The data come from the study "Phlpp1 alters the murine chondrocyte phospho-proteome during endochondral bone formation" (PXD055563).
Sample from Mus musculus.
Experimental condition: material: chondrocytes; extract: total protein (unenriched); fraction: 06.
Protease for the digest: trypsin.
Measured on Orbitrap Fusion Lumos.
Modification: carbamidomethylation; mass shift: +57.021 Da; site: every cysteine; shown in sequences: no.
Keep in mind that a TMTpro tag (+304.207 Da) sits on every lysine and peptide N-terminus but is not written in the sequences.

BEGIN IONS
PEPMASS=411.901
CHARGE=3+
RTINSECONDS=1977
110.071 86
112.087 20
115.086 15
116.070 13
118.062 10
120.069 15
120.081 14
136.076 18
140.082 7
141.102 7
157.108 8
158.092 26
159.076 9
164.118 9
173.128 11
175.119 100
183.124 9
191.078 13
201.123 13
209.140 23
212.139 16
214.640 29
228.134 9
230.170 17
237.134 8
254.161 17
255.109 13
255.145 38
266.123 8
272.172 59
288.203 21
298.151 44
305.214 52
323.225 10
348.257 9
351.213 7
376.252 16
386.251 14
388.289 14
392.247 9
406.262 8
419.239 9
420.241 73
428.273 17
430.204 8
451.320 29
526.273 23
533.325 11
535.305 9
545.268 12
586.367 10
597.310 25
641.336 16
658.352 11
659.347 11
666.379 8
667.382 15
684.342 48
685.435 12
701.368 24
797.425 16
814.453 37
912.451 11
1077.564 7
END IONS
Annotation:
175.12: y1 +R
272.17: y2 +P
428.27: y3 +R
214.64: y3²⁺
701.37: y6 +SAD
814.45: y7 +L
420.24: b1 +D
533.33: b2 +L
157.11: y1-H2O
158.09: y1-NH3
254.16: y2-H2O
255.15: y2-NH3
526.27: y4-NH3
597.31: y5-NH3
684.34: y6-NH3
797.43: y7-NH3
392.25: a1
159.08: SA internal
173.13: LS-CO internal
201.12: LS internal
430.20: SADR internal
112.09: Imm-R-NH3
305.21: tag ion
Candidate peptides:
- DLSADRPR - 0.99
PTMs: only the fixed ones; Explained intensity: 52%; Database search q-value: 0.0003; Protein's organism: Mus musculus; Observed mass: 1232.681 Da